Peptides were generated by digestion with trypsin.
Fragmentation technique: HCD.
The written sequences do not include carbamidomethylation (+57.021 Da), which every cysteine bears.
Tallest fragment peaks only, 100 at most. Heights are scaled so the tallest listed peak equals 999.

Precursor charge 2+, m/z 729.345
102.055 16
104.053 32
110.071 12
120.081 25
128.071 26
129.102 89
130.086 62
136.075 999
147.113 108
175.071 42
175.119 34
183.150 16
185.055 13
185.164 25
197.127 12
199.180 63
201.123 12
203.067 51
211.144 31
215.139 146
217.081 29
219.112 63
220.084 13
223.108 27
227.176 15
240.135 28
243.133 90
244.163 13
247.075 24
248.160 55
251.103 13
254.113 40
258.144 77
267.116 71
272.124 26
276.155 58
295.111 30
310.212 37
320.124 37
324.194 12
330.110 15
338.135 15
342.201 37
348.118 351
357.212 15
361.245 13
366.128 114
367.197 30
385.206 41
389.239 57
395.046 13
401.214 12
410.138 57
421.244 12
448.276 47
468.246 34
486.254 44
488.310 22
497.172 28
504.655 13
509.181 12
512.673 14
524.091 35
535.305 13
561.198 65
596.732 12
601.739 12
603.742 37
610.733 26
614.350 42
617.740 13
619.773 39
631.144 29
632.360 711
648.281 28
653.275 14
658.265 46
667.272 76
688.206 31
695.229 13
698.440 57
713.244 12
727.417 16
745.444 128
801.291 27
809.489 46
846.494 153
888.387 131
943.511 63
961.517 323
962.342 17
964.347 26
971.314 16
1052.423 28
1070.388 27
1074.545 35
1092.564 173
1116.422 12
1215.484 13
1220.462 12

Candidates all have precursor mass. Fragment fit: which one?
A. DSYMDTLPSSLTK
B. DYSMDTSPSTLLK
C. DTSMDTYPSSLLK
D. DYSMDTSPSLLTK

A, namely DSYMDTLPSSLTK. Count of matched b and y ions: 14 for A, 8 for B, 2 for C and 10 for D.

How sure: high, 99%
What each peak is:
| m/z | ion |
|---|---|
| 147.11 | y1 |
| 248.16 | y2 |
| 361.25 | y3 |
| 448.28 | y4 |
| 535.31 | y5 |
| 632.36 | y6 |
| 745.44 | y7 |
| 846.49 | y8 |
| 961.52 | y9 |
| 1092.56 | y10 |
| 203.07 | b2 |
| 366.13 | b3 |
| 497.17 | b4 |
| 713.24 | b6 |
| 129.10 | y1-H2O |
| 130.09 | y1-NH3 |
| 614.35 | y6-H2O |
| 943.51 | y9-H2O |
| 1074.55 | y10-H2O |
| 185.06 | b2-H2O |
| 348.12 | b3-H2O |
| 695.23 | b6-H2O |
| 175.07 | a2 |
| 338.14 | a3 |
| 183.15 | int LP-CO |
| 197.13 | int TL-H2O |
| 201.12 | int SL |
| 211.14 | int LP |
| 215.14 | int TL |
| 217.08 | int DT |
| 223.11 | int SY-CO |
| 247.08 | int MD |
| 251.10 | int SY |
| 254.11 | int PSS-H2O |
| 267.12 | int YM-CO |
| 272.12 | int PSS |
| 295.11 | int YM |
| 385.21 | int LPSS |
| 410.14 | int YMD |
| 486.25 | int PSSLT |
| 104.05 | immonium M |
| 136.08 | immonium Y |